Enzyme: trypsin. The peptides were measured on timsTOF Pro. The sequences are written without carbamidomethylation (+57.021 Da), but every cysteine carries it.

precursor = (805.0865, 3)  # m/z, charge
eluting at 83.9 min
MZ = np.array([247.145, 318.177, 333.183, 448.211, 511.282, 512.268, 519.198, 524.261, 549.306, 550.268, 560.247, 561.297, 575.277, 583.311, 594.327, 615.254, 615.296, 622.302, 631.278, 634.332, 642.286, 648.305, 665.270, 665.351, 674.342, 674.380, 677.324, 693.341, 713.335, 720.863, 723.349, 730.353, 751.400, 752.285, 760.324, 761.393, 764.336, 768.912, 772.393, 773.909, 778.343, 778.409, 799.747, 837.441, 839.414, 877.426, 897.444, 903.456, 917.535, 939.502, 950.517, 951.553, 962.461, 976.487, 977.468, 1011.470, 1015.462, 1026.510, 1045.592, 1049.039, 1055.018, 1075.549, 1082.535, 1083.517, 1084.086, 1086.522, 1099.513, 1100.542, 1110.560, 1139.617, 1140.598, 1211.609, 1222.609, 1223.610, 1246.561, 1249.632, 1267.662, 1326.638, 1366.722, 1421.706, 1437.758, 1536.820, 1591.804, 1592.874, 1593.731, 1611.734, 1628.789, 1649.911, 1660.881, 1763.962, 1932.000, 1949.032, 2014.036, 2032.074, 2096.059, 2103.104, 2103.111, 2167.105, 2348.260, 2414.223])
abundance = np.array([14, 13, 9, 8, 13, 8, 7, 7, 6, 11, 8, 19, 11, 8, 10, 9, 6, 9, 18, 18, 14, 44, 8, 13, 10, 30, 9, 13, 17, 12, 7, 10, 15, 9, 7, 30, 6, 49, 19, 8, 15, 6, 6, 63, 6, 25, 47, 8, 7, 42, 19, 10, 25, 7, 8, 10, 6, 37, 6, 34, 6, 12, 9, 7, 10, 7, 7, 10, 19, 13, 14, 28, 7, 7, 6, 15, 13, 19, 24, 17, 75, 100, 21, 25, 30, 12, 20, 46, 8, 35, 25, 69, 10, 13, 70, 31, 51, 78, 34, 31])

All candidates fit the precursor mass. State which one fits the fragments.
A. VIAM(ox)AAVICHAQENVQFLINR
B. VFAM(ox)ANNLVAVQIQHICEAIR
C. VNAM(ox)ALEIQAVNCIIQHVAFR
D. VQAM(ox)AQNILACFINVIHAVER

The answer is B, VFAM(ox)ANNLVAVQIQHICEAIR. b and y ions that find a matching peak: 2 for A, 20 for B, 1 for C and 0 for D.

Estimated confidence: almost certain, 99%
Identified fragments: 247.145 is b2, 318.177 is b3, 561.297 is y9-H2O++, 631.278 is y5-NH3, 634.332 is y10++, 648.305 is y5, 761.393 is y6, 764.336 is b7, 768.912 is y13++, 877.426 is b8, 939.502 is y16++, 976.487 is b9, 1026.510 is y8, 1055.018 is b19-NH3++, 1075.549 is y19-NH3++, 1249.632 is y10-H2O, 1267.662 is y10, 1366.722 is y11, 1437.758 is y12, 1536.820 is y13, 1649.911 is y14, 1763.962 is y15, 1932.000 is y17-NH3, 1949.032 is y17, 2032.074 is y18-CH4SO, 2096.059 is y18, 2103.104 is y19-CH4SO, 2167.105 is y19
Apparently also in the isolation window: GILDTCIYILDASR (2+, m/z 805.41): 448.211 is y4, 674.380 is y6, 837.441 is y7, 1110.560 is y9, 1211.609 is y10, 1326.638 is y11